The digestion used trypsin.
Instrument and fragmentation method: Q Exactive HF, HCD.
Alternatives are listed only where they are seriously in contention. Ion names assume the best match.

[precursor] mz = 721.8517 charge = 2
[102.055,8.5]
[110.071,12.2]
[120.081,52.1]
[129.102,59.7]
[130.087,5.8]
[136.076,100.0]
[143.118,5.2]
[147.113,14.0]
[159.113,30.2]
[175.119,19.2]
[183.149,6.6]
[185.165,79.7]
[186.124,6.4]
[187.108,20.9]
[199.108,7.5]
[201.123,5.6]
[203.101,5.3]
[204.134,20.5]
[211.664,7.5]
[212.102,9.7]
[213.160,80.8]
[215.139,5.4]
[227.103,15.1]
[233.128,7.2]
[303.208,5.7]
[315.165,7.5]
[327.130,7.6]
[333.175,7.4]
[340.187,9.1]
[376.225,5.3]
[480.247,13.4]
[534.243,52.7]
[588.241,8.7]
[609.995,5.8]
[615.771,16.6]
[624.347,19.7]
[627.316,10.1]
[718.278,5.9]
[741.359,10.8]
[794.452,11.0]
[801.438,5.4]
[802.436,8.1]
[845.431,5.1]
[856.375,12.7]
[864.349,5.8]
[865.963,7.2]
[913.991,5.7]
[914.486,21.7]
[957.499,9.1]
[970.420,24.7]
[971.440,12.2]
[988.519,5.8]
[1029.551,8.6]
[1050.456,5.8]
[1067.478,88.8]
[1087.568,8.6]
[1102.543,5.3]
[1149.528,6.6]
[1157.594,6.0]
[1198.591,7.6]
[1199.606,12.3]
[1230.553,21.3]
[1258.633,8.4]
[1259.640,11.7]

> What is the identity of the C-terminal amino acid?
Residue: lysine (K).

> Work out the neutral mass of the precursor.
1441.689 Da, calculated as (m/z − 1.00728) × 2.

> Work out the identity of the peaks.
- imm Y, 136.076
- y9, 1067.478
- b2, 213.160
- a2, 185.165
- y1-H2O, 129.102
- y9 2+, 534.243
- imm F, 120.081
- y8, 970.420
- y10, 1230.553
- y2-NH3, 187.108
- y2, 204.134
- y10 2+, 615.771
- y1, 147.113
- y4, 480.247
- y7, 856.375
- y6, 741.359
- y5, 627.316
- int. PN, 212.102
- int. PNDNF, 588.241
- imm E, 102.055
- int. PND, 327.130
- y3-H2O, 315.165
- y3, 333.175
- y2-H2O, 186.124
- y1-NH3, 130.087
- y9-NH3, 1050.456
- b3, 376.225

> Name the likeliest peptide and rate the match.
VLYPNDNFFEGK (confidence 0.99)

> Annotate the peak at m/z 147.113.
You are looking at y1 at m/z 147.113, which corresponds to the last residue (K), charge 1+.

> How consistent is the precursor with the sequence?
m/z (calc) = 721.8512; error = +0.7 ppm.

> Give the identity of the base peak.
What appears at m/z 136.076 is imm Y, namely the immonium ion of tyrosine.

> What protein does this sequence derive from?
Glycogen phosphorylase, muscle form (Pygm, Q9WUB3), residues 279 to 290; it is shared, with other genes numbering 3.